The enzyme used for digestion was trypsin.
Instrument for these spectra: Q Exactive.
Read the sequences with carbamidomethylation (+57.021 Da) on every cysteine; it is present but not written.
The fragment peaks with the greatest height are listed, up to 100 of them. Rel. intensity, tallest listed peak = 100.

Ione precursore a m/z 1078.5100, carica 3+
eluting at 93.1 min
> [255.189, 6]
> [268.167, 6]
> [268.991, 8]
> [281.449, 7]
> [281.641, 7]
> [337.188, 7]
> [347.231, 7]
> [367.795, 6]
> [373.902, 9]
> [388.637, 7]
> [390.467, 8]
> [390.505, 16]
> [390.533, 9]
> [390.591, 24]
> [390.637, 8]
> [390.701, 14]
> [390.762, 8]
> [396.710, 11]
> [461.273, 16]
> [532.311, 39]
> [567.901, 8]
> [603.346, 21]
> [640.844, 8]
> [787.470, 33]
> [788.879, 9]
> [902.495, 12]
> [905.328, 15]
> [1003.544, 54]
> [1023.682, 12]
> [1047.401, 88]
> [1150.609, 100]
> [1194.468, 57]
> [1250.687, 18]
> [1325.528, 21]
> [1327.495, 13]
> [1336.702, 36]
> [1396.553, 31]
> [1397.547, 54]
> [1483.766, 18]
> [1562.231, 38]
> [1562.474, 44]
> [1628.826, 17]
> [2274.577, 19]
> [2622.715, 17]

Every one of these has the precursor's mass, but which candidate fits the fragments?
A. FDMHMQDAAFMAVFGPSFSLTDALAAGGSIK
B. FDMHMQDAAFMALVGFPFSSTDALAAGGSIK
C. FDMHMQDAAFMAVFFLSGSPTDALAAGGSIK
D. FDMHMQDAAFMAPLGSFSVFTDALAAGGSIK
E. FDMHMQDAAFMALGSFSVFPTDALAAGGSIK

Which one? D, FDMHMQDAAFMAPLGSFSVFTDALAAGGSIK. A count of matched b and y ions gives 12 for A, 12 for B, 12 for C, 15 for D and 12 for E.

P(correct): 99%
Annotated peaks: 347.231 (y3+) | 461.273 (y5+) | 532.311 (y6+) | 603.346 (y7+) | 787.470 (y9+) | 902.495 (y10+) | 1003.544 (y11+) | 1150.609 (y12+) | 1336.702 (y14+) | 1483.766 (y15+) | 905.328 (b7+) | 1047.401 (b9+) | 1194.468 (b10+) | 1325.528 (b11+) | 1396.553 (b12+) | 268.167 (int(PLG))